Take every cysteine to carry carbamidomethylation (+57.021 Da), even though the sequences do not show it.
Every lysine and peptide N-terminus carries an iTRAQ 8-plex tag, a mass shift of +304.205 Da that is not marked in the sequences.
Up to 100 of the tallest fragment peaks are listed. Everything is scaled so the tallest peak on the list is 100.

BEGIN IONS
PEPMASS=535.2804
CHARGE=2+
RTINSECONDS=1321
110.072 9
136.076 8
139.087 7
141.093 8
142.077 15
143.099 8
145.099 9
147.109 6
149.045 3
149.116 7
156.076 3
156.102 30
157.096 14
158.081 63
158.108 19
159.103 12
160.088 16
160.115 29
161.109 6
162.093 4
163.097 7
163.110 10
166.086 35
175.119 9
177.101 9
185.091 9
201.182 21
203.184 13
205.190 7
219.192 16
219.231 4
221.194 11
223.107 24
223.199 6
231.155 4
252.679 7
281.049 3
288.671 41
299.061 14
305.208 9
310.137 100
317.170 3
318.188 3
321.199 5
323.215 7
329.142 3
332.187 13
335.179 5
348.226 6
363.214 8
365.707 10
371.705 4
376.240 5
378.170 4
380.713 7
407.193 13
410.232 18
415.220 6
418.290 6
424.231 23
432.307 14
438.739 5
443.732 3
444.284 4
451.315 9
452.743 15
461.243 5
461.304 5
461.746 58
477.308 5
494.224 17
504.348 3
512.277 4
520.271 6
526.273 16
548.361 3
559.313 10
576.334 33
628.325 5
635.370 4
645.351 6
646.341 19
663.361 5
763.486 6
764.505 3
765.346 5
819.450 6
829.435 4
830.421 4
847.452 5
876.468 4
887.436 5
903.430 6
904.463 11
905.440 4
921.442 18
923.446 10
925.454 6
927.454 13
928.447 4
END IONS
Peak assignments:
166.086,y1 +F
223.107,y2 +G
310.137,y3 +S
407.193,y4 +P
494.224,y5 +S
461.304,b1 +R
576.334,b2 +D
663.361,b3 +S
380.713,b4++ +P
847.452,b5 +S
424.231,b5++
904.463,b6 +G
452.743,b6++
559.313,b2-NH3
645.351,b3-H2O
646.341,b3-NH3
371.705,b4-H2O++
829.435,b5-H2O
830.421,b5-NH3
415.220,b5-H2O++
887.436,b6-NH3
443.732,b6-H2O++
635.370,a3
526.273,p-H2O++
329.142,SPSG internal
Candidate sequences:
- RDSPSGF, probability 0.95
PTMs: only the fixed ones; Elemental formula: C39[13C]7H72N13[15N]O15; Monoisotopic mass: 1068.5507 Da; Error: -4.1 ppm; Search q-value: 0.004; Protein: Uncharacterized protein (C7M84_024342, A0A3R7QXX3); Protein positions: 89-95; Species: Penaeus vannamei

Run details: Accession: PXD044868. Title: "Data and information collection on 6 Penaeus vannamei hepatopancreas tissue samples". The sample analysed here came from Penaeus vannamei. Sample details: material: hepatopancreas; treatment: white spot syndrome virus infection; time: 12 h post infection. Cleaved with trypsin. Which instrument? Q Exactive HF.